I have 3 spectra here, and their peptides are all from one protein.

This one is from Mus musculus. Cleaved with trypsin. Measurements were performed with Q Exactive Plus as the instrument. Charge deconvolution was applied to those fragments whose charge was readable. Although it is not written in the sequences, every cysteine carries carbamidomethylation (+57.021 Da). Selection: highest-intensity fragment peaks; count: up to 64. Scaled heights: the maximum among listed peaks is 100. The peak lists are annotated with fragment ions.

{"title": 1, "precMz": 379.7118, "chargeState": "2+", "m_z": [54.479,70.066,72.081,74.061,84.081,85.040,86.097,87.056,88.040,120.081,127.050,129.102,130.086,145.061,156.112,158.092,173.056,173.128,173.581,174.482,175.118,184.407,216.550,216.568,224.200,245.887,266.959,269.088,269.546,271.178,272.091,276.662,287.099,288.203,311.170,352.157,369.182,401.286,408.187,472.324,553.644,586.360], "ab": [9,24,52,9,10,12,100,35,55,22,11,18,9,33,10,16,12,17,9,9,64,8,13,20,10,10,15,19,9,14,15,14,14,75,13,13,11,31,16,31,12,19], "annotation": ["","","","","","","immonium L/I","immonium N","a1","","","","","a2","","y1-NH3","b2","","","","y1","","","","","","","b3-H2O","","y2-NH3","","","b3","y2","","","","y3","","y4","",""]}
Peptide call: DGNAILR
Probability: 98%

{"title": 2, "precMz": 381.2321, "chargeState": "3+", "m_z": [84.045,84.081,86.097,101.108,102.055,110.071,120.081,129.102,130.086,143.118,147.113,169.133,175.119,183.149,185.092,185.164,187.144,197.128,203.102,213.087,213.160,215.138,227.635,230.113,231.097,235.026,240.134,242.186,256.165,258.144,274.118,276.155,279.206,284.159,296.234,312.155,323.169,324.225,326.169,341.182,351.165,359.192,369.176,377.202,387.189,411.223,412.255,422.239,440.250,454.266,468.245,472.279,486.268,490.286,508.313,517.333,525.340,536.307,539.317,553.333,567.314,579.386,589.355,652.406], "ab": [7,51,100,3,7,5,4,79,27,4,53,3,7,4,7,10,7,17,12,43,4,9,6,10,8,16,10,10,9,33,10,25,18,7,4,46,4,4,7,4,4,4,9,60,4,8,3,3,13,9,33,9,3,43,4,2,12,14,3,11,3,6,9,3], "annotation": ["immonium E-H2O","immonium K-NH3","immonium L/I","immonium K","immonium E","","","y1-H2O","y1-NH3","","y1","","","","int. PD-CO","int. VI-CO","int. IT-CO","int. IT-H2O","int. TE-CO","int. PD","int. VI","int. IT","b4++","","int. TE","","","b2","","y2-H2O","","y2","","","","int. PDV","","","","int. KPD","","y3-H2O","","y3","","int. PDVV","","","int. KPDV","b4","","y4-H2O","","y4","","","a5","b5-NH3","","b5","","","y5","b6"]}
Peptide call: LKPDVVITEK
Probability: 99%

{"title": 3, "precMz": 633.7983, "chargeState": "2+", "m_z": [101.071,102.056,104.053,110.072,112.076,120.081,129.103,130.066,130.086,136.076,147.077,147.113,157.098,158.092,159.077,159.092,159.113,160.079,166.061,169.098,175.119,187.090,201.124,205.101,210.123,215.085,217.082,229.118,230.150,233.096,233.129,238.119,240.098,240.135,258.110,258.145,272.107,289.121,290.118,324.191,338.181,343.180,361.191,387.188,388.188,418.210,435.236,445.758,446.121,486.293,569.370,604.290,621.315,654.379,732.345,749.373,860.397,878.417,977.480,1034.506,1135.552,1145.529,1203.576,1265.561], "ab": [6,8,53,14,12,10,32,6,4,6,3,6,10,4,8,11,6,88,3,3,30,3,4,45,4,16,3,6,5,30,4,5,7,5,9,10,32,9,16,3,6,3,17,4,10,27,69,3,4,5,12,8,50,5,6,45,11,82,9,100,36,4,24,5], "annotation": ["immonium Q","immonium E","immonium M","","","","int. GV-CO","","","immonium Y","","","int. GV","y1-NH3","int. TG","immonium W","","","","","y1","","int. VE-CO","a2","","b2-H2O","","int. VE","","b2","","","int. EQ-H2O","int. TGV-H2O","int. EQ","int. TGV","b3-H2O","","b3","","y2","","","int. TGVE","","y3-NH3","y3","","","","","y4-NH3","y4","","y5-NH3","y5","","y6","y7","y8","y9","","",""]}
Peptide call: MTGVEQWPYR
Probability: 99%

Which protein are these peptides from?
T-complex protein 1 subunit gamma (Cct3, P80318).

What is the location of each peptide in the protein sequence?
DGNAILR (62-68), LKPDVVITEK (285-294), MTGVEQWPYR (429-438).

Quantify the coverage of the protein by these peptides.
They cover 27 of 545 residues (5%).